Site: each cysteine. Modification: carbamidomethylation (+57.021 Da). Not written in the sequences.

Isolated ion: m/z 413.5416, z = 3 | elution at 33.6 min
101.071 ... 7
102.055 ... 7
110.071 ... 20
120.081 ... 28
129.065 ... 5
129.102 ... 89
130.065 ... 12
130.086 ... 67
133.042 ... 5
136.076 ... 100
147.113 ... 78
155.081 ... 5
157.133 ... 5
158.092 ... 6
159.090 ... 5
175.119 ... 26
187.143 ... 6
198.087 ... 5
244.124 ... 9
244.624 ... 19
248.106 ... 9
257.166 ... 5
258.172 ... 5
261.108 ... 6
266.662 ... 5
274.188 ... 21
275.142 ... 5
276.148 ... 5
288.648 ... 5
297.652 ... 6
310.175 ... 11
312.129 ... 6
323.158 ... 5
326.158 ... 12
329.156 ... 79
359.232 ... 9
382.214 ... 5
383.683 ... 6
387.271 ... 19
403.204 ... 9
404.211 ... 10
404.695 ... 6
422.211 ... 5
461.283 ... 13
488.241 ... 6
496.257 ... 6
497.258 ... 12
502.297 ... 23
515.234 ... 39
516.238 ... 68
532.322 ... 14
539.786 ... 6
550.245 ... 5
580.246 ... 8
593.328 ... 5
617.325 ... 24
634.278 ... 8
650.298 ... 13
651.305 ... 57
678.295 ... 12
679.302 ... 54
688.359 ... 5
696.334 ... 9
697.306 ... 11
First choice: [+27.9949]-HKQEADDIVR
Assignment confidence: 0.30
Runners-up: HK[+27.9949]QEADDIVR - 0.05
Neutral mass: 1237.603 Da
Explained peaks under the best match: 175.12 (y1), 274.19 (y2), 387.27 (y3), 502.30 (y4), 617.33 (y5), 688.36 (y6), 422.21 (b3), 158.09 (y1-NH3), 276.15 (b2-H2O), 101.07 (Q immonium), 102.06 (E immonium), 110.07 (H immonium)

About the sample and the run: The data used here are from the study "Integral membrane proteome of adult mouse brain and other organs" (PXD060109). Sampled organism(s): Mus musculus. Recorded for this sample: genotype: wild type; material: lung; extract: integral membrane fraction (carbonate-extracted); time: adult. Proteolytic enzyme: trypsin.